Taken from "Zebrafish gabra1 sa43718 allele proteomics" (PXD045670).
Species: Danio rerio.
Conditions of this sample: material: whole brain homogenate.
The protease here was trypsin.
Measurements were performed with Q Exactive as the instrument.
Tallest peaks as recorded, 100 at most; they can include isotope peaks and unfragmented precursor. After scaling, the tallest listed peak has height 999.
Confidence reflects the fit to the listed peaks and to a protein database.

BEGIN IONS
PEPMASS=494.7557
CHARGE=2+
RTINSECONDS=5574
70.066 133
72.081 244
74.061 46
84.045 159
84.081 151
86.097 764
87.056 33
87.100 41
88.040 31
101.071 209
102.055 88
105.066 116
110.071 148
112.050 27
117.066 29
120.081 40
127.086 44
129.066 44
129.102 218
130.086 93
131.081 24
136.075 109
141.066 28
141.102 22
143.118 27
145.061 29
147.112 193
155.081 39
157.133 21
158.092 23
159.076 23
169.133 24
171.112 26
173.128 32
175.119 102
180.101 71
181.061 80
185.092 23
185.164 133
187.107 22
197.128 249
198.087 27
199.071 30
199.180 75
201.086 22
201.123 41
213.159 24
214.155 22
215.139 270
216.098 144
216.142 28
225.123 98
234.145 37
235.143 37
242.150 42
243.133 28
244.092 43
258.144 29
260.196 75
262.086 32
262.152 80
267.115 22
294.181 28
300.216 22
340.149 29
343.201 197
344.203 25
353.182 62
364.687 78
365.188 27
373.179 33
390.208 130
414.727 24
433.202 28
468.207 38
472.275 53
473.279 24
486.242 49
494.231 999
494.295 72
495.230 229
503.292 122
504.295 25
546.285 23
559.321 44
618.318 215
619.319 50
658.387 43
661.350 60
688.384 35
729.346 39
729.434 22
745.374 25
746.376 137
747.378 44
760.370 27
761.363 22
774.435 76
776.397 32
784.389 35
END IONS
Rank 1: ELQDIQSR (secure, 99%)
Modifications: none | Formula: C40H69N13O16 | Mass error: -1.7 ppm | Share of listed intensity explained: 38% | Backbone bonds with an ion: 6 of 7 | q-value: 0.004 | Precursor neutral mass: 987.497 Da | Residues whose order the peaks leave open: E1-L2
Fragment ions:
m/z 86.097: imm. L/I
m/z 215.139: a2
m/z 618.318: y5
m/z 101.071: imm. Q
m/z 343.201: a3
m/z 84.045: imm. E-H2O
m/z 746.376: y6
m/z 390.208: y3
m/z 503.292: y4
m/z 175.119: y1
m/z 225.123: b2-H2O
m/z 102.055: a1
m/z 262.152: y2
m/z 364.687: y6-H2O 2+
m/z 353.182: b3-H2O
m/z 619.319: y5 13C
m/z 486.242: precursor-NH3 2+
m/z 747.378: y6 13C
m/z 87.100: imm. L/I 13C
m/z 729.346: y6-NH3
m/z 468.207: b4-H2O
m/z 373.179: y3-NH3
m/z 88.040: imm. D
m/z 216.142: a2 13C
m/z 243.133: b2
m/z 365.188: y6-H2O 2+ 13C
m/z 504.295: y4 13C
m/z 344.203: a3 13C
m/z 158.092: y1-NH3